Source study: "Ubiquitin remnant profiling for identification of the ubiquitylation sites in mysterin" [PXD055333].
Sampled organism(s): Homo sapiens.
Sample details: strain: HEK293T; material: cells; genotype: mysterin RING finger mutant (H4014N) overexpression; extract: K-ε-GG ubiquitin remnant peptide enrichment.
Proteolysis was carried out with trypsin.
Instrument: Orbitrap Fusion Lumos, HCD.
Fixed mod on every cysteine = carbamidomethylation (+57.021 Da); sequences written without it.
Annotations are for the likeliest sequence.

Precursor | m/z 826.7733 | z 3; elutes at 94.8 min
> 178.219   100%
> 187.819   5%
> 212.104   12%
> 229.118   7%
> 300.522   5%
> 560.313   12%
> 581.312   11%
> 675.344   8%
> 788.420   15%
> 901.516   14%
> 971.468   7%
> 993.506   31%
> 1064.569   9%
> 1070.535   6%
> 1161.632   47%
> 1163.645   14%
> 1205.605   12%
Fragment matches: y4 = 560.313; y5 = 675.344; y6 = 788.420; y7 = 901.516; y8 = 1064.569; y9 = 1161.632; y9(2+) = 581.312; b7 = 993.506; internal PN = 212.104; internal LD = 229.118
First choice: FK(gg)LDLDFPNLPYLLDGK(gg)NK (0.35)
Neutral mass: 2477.298 Da